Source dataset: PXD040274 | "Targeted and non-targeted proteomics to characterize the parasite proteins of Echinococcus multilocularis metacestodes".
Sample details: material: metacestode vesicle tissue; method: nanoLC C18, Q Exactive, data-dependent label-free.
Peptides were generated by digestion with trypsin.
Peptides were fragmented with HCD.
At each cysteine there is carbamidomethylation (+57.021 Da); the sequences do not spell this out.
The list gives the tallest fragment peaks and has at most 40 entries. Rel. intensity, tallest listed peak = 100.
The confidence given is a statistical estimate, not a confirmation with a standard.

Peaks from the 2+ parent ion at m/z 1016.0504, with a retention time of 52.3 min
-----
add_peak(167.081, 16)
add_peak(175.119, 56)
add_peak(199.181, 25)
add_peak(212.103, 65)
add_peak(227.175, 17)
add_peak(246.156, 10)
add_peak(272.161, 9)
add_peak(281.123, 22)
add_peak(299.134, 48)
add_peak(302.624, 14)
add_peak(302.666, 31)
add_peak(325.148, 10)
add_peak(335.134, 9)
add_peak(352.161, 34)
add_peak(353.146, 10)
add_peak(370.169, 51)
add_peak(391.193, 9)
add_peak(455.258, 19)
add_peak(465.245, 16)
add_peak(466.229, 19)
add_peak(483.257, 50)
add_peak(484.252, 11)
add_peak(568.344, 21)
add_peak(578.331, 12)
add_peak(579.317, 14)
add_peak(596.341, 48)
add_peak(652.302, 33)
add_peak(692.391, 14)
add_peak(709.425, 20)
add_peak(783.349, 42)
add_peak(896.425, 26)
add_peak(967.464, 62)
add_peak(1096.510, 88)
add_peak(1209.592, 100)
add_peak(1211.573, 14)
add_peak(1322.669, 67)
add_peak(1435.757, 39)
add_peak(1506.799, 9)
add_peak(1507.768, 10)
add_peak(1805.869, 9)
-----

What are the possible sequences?
#1 ILPNSALLIEALMNFTDR [99%]

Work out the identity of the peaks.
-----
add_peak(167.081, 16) ?
add_peak(175.119, 56) y1
add_peak(199.181, 25) a2
add_peak(212.103, 65) PN internal
add_peak(227.175, 17) b2
add_peak(246.156, 10) ?
add_peak(272.161, 9) SAL internal
add_peak(281.123, 22) PNS-H2O internal
add_peak(299.134, 48) PNS internal
add_peak(302.624, 14) ?
add_peak(302.666, 31) ?
add_peak(325.148, 10) ?
add_peak(335.134, 9) ?
add_peak(352.161, 34) ?
add_peak(353.146, 10) ?
add_peak(370.169, 51) PNSA internal
add_peak(391.193, 9) y3
add_peak(455.258, 19) ?
add_peak(465.245, 16) ?
add_peak(466.229, 19) ?
add_peak(483.257, 50) PNSAL internal
add_peak(484.252, 11) ?
add_peak(568.344, 21) a6
add_peak(578.331, 12) b6-H2O
add_peak(579.317, 14) b6-NH3
add_peak(596.341, 48) b6
add_peak(652.302, 33) y5
add_peak(692.391, 14) b7-NH3
add_peak(709.425, 20) b7
add_peak(783.349, 42) y6
add_peak(896.425, 26) y7
add_peak(967.464, 62) y8
add_peak(1096.510, 88) y9
add_peak(1209.592, 100) y10
add_peak(1211.573, 14) ?
add_peak(1322.669, 67) y11
add_peak(1435.757, 39) y12
add_peak(1506.799, 9) y13
add_peak(1507.768, 10) ?
add_peak(1805.869, 9) ?
-----